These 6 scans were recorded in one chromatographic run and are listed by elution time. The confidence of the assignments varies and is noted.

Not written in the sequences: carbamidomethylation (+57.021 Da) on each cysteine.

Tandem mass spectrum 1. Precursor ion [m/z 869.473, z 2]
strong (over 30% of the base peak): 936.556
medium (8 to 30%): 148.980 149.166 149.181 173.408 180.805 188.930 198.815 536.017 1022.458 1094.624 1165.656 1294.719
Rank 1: TSIAAEASAPPPEKVAAK
Conf.: toss-up, 60%
Also possible: something else (toss-up, 40%)
Marked peaks: 936.556 is y9 | 1094.624 is y11 | 1165.656 is y12 | 1294.719 is y13

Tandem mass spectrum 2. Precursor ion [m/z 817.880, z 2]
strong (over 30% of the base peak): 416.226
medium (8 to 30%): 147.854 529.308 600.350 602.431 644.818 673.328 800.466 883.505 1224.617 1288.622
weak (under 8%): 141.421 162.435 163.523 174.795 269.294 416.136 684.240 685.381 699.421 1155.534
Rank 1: TGMGPDEM(ox)TVAIPGSR
Conf.: very likely, 90%
Bonds covered: 7 of 15
Marked peaks: 416.226 is y4 | 529.308 is y5 | 600.350 is y6 | 644.818 is y12(2+) | 673.328 is y13(2+) | 699.421 is y7 | 800.466 is y8 | 883.505 is y9-CH4SO | 1155.534 is b12-CH4SO | 1288.622 is y12

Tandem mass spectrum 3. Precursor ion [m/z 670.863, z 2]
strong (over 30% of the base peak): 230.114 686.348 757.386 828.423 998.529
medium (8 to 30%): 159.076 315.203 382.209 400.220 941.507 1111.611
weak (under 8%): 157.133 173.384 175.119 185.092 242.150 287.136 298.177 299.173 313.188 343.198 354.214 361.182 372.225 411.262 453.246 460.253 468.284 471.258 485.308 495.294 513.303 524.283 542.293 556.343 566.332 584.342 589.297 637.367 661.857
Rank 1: TGAIGLAAPEVADR
Conf.: near certain, 99%
Bonds covered: 11 of 13
Marked peaks: 159.076 is b2 | 175.119 is y1 | 230.114 is b3 | 242.150 is internal GAI | 299.173 is internal GAIG | 313.188 is internal GLAA | 315.203 is a4 | 343.198 is b4 | 361.182 is y3 | 372.225 is a5 | 382.209 is b5-H2O | 400.220 is b5 | 460.253 is y4 | 471.258 is y9(2+) | 485.308 is a6 | 495.294 is b6-H2O | 513.303 is b6 | 556.343 is a7 | 566.332 is b7-H2O | 584.342 is b7 | 589.297 is y5 | 637.367 is b8-H2O | 661.857 is prec-H2O(2+) | 686.348 is y6 | 757.386 is y7 | 828.423 is y8 | 941.507 is y9 | 998.529 is y10 | 1111.611 is y11

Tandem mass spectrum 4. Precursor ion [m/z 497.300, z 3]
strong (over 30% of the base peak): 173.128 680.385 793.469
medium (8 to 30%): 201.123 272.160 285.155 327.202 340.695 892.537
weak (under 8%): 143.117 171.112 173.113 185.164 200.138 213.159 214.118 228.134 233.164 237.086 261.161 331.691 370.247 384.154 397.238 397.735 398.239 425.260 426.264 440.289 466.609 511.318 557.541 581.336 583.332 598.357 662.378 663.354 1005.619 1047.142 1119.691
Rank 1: SLAVNLVIPGTHIR
Conf.: near certain, 99%
Bonds covered: 8 of 13
Marked peaks: 143.117 is internal AV-CO | 171.112 is internal AV | 173.128 is a2 | 185.164 is internal LV-CO | 200.138 is internal NL-CO | 201.123 is b2 | 213.159 is internal LV | 214.118 is internal VN | 228.134 is internal NL | 272.160 is b3 | 285.155 is internal AVN | 327.202 is internal VNL | 331.691 is y6-H2O(2+) | 340.695 is y6(2+) | 397.238 is y7(2+) | 398.239 is internal LAVN | 425.260 is y3 | 440.289 is internal NLVI | 581.336 is b6-NH3 | 583.332 is y5 | 598.357 is b6 | 662.378 is y6-H2O | 663.354 is y6-NH3 | 680.385 is y6 | 793.469 is y7 | 892.537 is y8 | 1005.619 is y9

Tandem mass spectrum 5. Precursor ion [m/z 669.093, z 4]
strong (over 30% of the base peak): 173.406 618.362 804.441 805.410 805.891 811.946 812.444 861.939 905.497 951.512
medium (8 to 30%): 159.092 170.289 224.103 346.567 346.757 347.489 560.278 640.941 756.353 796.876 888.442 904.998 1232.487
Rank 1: YKWSNGESVTSRDVIFWMNLLK
Conf.: toss-up, 60%
Also possible: something else (toss-up, 40%)
Marked peaks: 159.092 is immonium W | 618.362 is y5 | 796.876 is b14-NH3(2+) | 804.441 is y6 | 811.946 is y13(2+) | 812.444 is y13(2+) 13C | 861.939 is b15(2+) | 904.998 is y15(2+) | 905.497 is y15(2+) 13C | 951.512 is y7

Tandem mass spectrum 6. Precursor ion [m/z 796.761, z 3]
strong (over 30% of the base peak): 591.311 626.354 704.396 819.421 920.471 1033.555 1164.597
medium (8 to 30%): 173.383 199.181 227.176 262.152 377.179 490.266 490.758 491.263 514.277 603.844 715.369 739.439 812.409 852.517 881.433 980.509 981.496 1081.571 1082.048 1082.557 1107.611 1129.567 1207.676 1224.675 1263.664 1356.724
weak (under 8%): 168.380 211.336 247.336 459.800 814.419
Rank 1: LLPSSQLIGESVMLTDLTLDSR
Conf.: near certain, 99%
Bonds covered: 14 of 21
Marked peaks: 199.181 is a2 | 227.176 is b2 | 262.152 is y2 | 377.179 is y3 | 490.266 is y4 | 591.311 is y5 | 626.354 is b6 | 704.396 is y6 | 739.439 is b7 | 819.421 is y7 | 852.517 is b8 | 920.471 is y8 | 980.509 is y18-H2O(2+) | 1033.555 is y9 | 1107.611 is b11-H2O | 1164.597 is y10 | 1263.664 is y11

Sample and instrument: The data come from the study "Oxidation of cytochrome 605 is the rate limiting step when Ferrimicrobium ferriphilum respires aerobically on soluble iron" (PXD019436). The origin of the sample is Ferrimicrobium acidiphilum DSM 19497. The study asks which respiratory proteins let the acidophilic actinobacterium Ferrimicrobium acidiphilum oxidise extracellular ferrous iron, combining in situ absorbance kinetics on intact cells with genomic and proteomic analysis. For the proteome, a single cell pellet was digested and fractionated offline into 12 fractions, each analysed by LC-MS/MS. Conditions of this sample: strain: DSM 19497; material: cells. Proteolysis: trypsin. Precursors were fragmented using HCD; instrument: Orbitrap Fusion.